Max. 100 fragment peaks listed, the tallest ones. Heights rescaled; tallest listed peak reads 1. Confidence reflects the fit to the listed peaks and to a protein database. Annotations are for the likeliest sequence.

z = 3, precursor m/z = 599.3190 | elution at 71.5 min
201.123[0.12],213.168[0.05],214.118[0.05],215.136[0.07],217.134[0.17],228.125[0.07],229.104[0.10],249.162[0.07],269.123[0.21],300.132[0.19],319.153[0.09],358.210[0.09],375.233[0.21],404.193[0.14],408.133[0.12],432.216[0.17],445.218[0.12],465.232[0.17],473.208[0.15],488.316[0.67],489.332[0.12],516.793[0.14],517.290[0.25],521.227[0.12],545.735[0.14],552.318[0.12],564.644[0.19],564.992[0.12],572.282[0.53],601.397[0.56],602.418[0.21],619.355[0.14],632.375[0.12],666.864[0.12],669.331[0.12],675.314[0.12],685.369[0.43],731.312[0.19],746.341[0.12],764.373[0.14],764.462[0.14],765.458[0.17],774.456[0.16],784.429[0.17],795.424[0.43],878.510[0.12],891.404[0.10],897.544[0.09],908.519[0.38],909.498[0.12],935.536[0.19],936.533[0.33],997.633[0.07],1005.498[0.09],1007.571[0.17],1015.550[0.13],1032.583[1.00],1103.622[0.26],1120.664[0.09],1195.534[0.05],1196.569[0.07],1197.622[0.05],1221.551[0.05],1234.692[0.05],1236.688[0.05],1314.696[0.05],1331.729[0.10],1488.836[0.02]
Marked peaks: 375.23: y3 +SIR, 488.32: y4 +I, 601.40: y5 +L, 764.46: y6 +Y, 878.51: y7 +N, 935.54: y8 +G, 1032.58: y9 +P, 516.79: y9++, 1103.62: y10 +A, 552.32: y10++, 1331.73: y12 +PM, 201.12: b2 +VT, 465.23: b4 +YT, 764.37: b7 +PMA, 1195.53: b11, 358.21: y3-NH3, 1015.55: y9-NH3, 1314.70: y12-NH3, 675.31: b6-H2O, 746.34: b7-H2O, 269.12: internal PGN
Putative IDs:
- VTYTPMAPGNYLISIR [99%]
Molecular formula: C82H130N20O23S
Source protein: Filamin A (flna, A0A8C7P4Z3)
Location: 2433-2448
Neutral mass: 1794.935 Da

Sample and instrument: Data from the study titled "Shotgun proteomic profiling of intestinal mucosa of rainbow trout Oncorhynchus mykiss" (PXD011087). The material is from Oncorhynchus mykiss. Conditions of this sample: material: posterior intestinal mucosa; treatment: mock exposure (sterile tryptic soya broth); time: 3 days post exposure; extract: FASP tryptic digest. Peptides were generated by digestion with trypsin. Instrument used: TripleTOF 5600.